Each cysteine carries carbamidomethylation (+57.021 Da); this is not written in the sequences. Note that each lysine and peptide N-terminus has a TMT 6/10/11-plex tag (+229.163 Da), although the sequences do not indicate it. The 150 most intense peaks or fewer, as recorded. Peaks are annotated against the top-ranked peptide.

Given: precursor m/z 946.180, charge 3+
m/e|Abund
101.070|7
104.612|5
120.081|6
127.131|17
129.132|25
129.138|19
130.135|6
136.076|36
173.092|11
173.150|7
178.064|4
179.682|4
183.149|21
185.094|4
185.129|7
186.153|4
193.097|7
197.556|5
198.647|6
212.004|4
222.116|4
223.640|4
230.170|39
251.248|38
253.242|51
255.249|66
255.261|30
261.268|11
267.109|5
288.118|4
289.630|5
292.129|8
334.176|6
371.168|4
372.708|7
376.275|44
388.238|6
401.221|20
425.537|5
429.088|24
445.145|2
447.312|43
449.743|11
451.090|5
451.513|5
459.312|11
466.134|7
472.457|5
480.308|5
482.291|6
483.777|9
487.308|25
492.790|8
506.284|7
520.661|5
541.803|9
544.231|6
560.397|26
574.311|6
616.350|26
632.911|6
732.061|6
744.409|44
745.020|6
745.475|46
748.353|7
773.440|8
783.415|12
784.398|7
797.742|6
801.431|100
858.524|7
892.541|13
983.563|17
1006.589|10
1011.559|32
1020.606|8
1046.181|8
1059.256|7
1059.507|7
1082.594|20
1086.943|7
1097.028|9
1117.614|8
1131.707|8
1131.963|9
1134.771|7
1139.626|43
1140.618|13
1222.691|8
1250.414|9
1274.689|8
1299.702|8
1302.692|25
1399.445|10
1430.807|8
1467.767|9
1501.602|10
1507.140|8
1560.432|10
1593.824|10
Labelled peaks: 801.431 = b6, 745.475 = y5, 376.275 = y1, 744.409 = b5, 447.312 = y2, 1139.626 = b10, 230.170 = tag ion, 136.076 = imm. Y, 1011.559 = b8, 560.397 = y3, 616.350 = b4, 487.308 = b3, 1302.692 = b11, 129.132 = tag reporter, 129.138 = tag reporter, 127.131 = tag reporter, 892.541 = y6, 783.415 = b6-H2O, 459.312 = a3, 1006.589 = y7, 1117.614 = y8-NH3, 292.129 = internal AGY, 1274.689 = a11, 773.440 = a6, 185.129 = internal IA, 101.070 = imm. Q, 784.398 = b6-NH3, 120.081 = imm. F, 334.176 = internal GYL, 130.135 = tag reporter, 388.238 = b2, 288.118 = internal AES
Candidate sequences:
1) TGVEQGPIAGYLAESQNFGQLAK | 0.99
Elemental formula: C121[13C]8H204N30[15N]2O39; Share of listed intensity explained: 51%; From protein: enoyl-CoA hydratase (A0A3Q2EJ81); Residues: 296-318; Species: Cyprinodon variegatus; Precursor neutral mass: 2835.518 Da; Order not fixed by the main ion series: T1-G2, P7-I8, A9-G10, L12-Q16, G19-Q20

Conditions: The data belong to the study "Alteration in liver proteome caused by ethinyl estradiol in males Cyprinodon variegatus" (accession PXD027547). Sample origin: Cyprinodon variegatus. The sample: run type: fraction series; material: liver; sex: male; TMT mix: 5 ethinyl estradiol 100 ng/L pools and 5 solvent control (DMSO) pools; time: 7 days exposure. Enzymatic digestion was performed using trypsin. Run on LTQ Orbitrap Elite.